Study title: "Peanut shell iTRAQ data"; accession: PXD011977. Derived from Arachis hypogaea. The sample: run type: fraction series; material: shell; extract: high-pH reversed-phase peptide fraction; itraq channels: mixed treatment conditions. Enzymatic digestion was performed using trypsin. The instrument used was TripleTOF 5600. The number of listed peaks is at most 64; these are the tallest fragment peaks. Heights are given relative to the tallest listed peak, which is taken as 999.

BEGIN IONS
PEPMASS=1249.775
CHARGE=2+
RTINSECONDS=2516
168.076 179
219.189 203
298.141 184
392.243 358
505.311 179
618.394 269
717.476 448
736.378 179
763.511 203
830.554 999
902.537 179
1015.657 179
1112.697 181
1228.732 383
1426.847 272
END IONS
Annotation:
392.243 → b1
717.476 → b4
763.511 → y4
830.554 → b5
1015.657 → b8
1112.697 → y7
1228.732 → b11
1426.847 → y11
Top hit: [iTRAQ8plex]-SILVLGGAGGVGTHVIQLAK[iTRAQ8plex], probability 90%
PTMs: an iTRAQ 8-plex tag on the N-terminus and an iTRAQ 8-plex tag on K20
Formula: C99[13C]14H196N30[15N]2O30
Calculated mass: 2497.5206 Da
Bond coverage: 8 of 19
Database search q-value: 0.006